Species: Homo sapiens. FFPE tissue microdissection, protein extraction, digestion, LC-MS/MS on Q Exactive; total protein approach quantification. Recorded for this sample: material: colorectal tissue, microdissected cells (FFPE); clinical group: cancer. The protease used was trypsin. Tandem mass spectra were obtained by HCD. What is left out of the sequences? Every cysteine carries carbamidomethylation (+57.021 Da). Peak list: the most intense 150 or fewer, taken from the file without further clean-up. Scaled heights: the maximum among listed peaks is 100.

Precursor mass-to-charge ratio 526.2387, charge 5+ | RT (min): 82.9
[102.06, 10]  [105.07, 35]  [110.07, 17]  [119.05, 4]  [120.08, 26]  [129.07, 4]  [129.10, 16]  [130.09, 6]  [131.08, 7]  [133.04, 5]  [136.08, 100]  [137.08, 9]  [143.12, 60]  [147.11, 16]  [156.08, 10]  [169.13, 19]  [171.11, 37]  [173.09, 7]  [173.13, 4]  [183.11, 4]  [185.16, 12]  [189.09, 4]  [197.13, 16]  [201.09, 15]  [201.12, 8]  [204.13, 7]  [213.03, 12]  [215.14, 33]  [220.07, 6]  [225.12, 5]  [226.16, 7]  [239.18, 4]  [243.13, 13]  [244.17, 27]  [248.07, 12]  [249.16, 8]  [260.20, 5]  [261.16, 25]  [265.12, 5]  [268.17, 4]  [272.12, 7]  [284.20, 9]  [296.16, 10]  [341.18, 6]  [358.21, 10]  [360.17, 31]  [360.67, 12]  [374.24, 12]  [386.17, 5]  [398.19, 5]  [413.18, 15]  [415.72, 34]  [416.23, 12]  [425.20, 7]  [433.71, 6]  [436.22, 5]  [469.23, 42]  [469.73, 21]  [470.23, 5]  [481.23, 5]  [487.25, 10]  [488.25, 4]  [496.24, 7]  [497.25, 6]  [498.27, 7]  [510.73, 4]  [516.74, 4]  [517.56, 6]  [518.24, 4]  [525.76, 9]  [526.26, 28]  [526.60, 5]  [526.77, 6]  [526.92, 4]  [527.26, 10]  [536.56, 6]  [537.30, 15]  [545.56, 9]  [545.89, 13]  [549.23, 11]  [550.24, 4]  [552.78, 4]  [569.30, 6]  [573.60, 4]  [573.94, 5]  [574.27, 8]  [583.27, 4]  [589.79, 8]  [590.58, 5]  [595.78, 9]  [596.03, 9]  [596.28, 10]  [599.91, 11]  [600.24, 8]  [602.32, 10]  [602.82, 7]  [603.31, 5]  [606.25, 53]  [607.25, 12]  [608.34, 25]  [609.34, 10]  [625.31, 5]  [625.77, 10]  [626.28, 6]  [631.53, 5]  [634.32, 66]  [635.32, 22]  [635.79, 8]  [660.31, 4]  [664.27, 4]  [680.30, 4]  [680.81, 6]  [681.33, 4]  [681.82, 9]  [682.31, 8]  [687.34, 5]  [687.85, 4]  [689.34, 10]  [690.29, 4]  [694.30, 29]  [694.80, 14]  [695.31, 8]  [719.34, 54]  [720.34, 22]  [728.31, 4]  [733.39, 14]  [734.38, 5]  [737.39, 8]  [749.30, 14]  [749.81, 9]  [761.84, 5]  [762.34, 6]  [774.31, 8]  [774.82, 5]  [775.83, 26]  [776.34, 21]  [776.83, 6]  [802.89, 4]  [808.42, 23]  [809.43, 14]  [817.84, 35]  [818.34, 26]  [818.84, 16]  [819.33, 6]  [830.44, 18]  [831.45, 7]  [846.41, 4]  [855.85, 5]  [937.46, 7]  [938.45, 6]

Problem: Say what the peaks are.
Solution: 136.08 -> immonium Y, 634.32 -> y5, 817.84 -> b14(2+), 415.72 -> y7(2+), 244.17 -> y2, 818.34 -> b14(2+) isotope, 120.08 -> immonium F, 635.32 -> y5 isotope, 830.44 -> y7, 110.07 -> immonium H, 147.11 -> y1, 129.10 -> y1-18, 818.84 -> b14(2+) 2nd isotope, 749.30 -> b13(2+), 733.39 -> y6, 248.07 -> b2, 416.23 -> y7(2+) isotope, 599.91 -> b15(3+), 102.06 -> immonium E, 487.25 -> y4, 358.21 -> y3, 137.08 -> immonium Y isotope, 749.81 -> b13(2+) isotope, 545.56 -> b14(3+), 600.24 -> b15(3+) isotope, 831.45 -> y7 isotope, 226.16 -> y2-18, 819.33 -> b14(2+) 3rd isotope, 220.07 -> a2, 341.18 -> y3-17, 130.09 -> y1-17, 497.25 -> y8(2+), 133.04 -> immonium C(cam), 687.34 -> y11(2+), 488.25 -> y4 isotope

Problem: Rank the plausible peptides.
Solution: SCSDRAMESTESRHYPVFENPK (99%)

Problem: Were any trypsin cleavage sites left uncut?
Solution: 2 missed, following R5 and R13.

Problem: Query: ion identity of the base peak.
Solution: Peak at m/z 136.08, assigned immonium Y: the immonium ion of tyrosine.

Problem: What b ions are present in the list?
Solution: b2, b13, b14 and b15.